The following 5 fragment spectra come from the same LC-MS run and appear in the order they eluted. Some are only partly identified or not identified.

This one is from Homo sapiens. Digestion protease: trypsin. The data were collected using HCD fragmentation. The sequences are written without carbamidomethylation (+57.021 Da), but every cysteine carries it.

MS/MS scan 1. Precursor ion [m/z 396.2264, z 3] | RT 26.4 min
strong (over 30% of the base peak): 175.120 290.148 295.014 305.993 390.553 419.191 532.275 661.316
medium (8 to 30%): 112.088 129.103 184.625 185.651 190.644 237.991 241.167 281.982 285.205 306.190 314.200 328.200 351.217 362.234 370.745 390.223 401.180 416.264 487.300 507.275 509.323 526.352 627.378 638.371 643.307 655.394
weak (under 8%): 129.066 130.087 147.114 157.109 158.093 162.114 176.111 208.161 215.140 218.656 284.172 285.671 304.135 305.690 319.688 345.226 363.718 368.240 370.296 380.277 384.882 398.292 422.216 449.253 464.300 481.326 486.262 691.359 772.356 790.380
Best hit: RKLQEIEDR [very high]
Peak annotations:
mz,ion
112.088,Imm-R-NH3
157.109,y1-H2O
158.093,y1-NH3
175.120,y1
190.644,b3-H2O 2+
285.205,b2
290.148,y2
319.688,b5-NH3 2+
328.200,b5 2+
370.296,a3
380.277,b3-H2O
390.223,p-H2O 3+
390.553,p-NH3 3+
398.292,b3
401.180,y3-H2O
419.191,y3
507.275,y8-NH3 2+
509.323,b4-NH3
526.352,b4
532.275,y4
638.371,b5-NH3
643.307,y5-H2O
655.394,b5
661.316,y5
772.356,y6-NH3

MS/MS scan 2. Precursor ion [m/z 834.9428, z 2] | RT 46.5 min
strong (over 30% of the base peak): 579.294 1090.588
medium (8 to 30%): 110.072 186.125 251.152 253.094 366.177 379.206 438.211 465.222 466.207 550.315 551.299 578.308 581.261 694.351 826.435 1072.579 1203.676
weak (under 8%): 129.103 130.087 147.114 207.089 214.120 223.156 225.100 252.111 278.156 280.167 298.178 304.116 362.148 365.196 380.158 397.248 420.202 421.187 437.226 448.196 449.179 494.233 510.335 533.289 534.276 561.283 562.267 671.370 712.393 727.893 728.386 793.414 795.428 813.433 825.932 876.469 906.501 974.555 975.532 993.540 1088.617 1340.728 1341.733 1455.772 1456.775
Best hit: NVN(deam)HLPSLVLSDTMK [very high]
Peak annotations:
mz,ion
110.072,Imm-H
129.103,y1-H2O
130.087,y1-NH3
147.114,y1
186.125,a2
214.120,b2
223.156,internal HL-CO
225.100,internal N(deam)H-CO
251.152,internal HL
253.094,internal N(deam)H
278.156,y2
280.167,internal LPS-H2O
298.178,internal LPS
304.116,internal SDT
366.177,internal N(deam)HL
379.206,y3
397.248,internal PSLV
438.211,a4
448.196,b4-H2O
449.179,b4-NH3
466.207,b4
494.233,y4
510.335,internal PSLVL
551.299,a5
561.283,b5-H2O
562.267,b5-NH3
579.294,b5
581.261,y5
694.351,y6
728.386,y13 2+
793.414,y7
825.932,p-H2O 2+
826.435,p-NH3 2+
876.469,b8
906.501,y8
975.532,b9
993.540,y9
1072.579,y10-H2O
1088.617,b10
1090.588,y10
1203.676,y11
1340.728,y12
1341.733,y12 iso1
1455.772,y13
1456.775,y13 iso1

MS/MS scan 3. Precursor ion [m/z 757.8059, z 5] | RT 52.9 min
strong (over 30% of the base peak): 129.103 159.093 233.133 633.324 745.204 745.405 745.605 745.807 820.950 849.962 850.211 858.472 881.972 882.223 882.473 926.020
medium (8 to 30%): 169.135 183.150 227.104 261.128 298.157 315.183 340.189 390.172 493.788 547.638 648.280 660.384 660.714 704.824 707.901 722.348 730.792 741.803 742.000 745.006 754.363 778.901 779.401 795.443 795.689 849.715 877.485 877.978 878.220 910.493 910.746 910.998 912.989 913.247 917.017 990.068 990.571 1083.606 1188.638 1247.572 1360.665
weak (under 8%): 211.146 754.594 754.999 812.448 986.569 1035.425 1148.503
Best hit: M(ox)IESMSRPSMELVLWKPLPELLSDKPKPSSNTK [high]
Peak annotations:
mz,ion
129.103,y1-H2O
159.093,Imm-W
233.133,a2
261.128,b2
340.189,internal LPE
390.172,b3
493.788,y9 2+
547.638,y15 3+
633.324,y6
648.280,b11 2+
660.384,y18 3+
660.714,y18 3+ iso1
704.824,b12 2+
707.901,y13 2+
745.006,p-CH4SO 5+
745.204,p-CH4SO 5+ iso1
745.405,p-CH4SO 5+ iso2
745.605,p-CH4SO 5+ iso3
754.363,b13 2+
820.950,y15 2+
858.472,y8
917.017,y17-H2O 2+
926.020,y17 2+
986.569,y9
990.068,y18 2+
990.571,y18 2+ iso1
1148.503,b10-H2O
1188.638,y11

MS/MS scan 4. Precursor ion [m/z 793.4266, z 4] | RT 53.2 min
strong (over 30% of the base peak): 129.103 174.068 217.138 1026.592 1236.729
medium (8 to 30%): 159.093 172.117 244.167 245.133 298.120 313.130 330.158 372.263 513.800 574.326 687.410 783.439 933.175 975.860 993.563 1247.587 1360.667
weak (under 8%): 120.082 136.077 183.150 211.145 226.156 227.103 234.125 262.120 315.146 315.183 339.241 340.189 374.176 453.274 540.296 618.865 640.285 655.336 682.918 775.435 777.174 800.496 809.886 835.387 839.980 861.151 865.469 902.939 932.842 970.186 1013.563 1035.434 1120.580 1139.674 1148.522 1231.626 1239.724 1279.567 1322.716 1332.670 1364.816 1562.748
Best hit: MIESMSRPSM(ox)ELVLWKPLPELLSDKPK [moderate]; or MIESM(ox)SRPSMELVLWKPLPELLSDKPK [very low]
Too few site-determining ions to place the modification firmly.
Peak annotations, assuming the first:
mz,ion
129.103,y1-H2O
159.093,Imm-W
183.150,internal PL-CO
211.145,internal PL
217.138,a2
226.156,y2-H2O
227.103,internal PE
244.167,y2
245.133,b2
315.183,internal WK
339.241,internal KPL
340.189,internal LPE
372.263,y3
374.176,b3
453.274,internal LPEL
513.800,y9 2+
574.326,y5
618.865,y11 2+
655.336,internal PELLSD
682.918,y12 2+
687.410,y6
800.496,y7
835.387,b7
933.175,y24 3+
1026.592,y9
1139.674,y10
1236.729,y11
1364.816,y12

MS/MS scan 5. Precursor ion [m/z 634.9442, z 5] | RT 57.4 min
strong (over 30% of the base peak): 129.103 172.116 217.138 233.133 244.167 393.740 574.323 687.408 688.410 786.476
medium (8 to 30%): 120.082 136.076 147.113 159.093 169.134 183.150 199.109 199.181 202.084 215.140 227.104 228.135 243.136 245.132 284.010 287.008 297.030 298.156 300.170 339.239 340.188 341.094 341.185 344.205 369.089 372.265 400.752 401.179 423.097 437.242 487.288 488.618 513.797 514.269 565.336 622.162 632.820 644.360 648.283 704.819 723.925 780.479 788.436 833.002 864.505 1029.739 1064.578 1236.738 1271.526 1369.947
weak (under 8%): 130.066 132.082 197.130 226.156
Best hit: MIESMSRPSM(ox)ELVLWKPLPELLSDKPK [low]; or MIESM(ox)SRPSMELVLWKPLPELLSDKPK [very low]
Too few site-determining ions to place the modification firmly.
Peak annotations, assuming the first:
mz,ion
129.103,y1-H2O
147.113,y1
159.093,Imm-W
217.138,a2
226.156,y2-H2O
244.167,y2
245.132,b2
339.239,internal KPL
340.188,internal LPE
341.185,internal DKP
344.205,y6 2+
372.265,y3
400.752,y7 2+
437.242,internal PLPE
487.288,y4
513.797,y9 2+
574.323,y5
648.283,b11 2+
687.408,y6
704.819,b12 2+
1236.738,y11